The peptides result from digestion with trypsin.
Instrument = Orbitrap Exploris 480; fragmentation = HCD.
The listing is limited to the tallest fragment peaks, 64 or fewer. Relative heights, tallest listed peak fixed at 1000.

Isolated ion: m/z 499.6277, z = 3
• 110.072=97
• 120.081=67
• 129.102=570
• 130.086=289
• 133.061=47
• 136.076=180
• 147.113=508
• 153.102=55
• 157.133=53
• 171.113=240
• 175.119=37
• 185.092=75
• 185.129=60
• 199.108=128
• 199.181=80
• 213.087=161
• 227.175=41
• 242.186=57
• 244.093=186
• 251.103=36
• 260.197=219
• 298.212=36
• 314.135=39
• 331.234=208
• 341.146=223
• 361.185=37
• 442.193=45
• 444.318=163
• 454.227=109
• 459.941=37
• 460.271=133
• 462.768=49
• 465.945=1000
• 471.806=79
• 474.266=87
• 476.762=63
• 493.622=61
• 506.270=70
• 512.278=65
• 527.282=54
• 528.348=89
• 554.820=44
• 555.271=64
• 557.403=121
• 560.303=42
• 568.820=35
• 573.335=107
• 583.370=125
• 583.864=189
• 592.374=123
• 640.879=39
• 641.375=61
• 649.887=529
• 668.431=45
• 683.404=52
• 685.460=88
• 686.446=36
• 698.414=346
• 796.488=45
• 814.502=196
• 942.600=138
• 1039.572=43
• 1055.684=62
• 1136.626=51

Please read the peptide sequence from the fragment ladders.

The precursor m/z of 499.6277 at charge 3+ translates to a neutral mass of 1495.861 Da.

Beginning at water plus a proton (19.018), read the y ions from the C-terminus:
y1 147.113: +128.095 = K
y2 260.197: +113.084 = L/I
y3 331.234: +71.037 = A
y4 444.318: +113.084 = L/I
y5 557.403: +113.085 = L/I
y6 685.460: +128.057 = Q
y7 814.502: +129.042 = E
y8 942.600: +128.098 = K
y9 1055.684: +113.084 = L/I
Last y -> MH+ (whole peptide): 441.18 = an unassigned stretch

Stepping through the b ions from the N-terminus, beginning from a proton (1.007):
b2 199.108: +198.101 = perhaps P + T (order unknown)
b3 314.135: +115.027 = D
b4 442.193: +128.058 = Q

These singly charged ions give only part of the sequence: {198.101}DQLKEQLLALK. Any L could be I.

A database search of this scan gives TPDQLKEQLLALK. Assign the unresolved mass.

198.101 = TP (calculated 198.100)
The peptide's calculated mass is 1495.861 Da.

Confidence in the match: 99%
Identified fragments: 129.102: y1-H2O, 130.086: y1-NH3, 147.113: y1, 157.133: internal LA-CO, 171.113: a2, 185.092: internal PD-CO, 185.129: internal LA, 199.108: b2, 199.181: internal LL-CO, 213.087: internal PD, 227.175: internal LL, 242.186: y2-H2O, 244.093: internal DQ, 260.197: y2, 298.212: internal LLA, 314.135: b3, 331.234: y3, 341.146: internal PDQ, 442.193: b4, 444.318: y4, 454.227: internal PDQL, 465.945: y12³⁺, 471.806: y8²⁺, 493.622: p-H2O³⁺, 527.282: b9²⁺, 528.348: y9²⁺, 557.403: y5, 583.370: y10-H2O²⁺, 583.864: y10-NH3²⁺, 592.374: y10²⁺, 640.879: y11-H2O²⁺, 641.375: y11-NH3²⁺, 649.887: y11²⁺, 668.431: y6-NH3, 685.460: y6, 698.414: y12²⁺, 796.488: y7-H2O, 814.502: y7, 942.600: y8, 1055.684: y9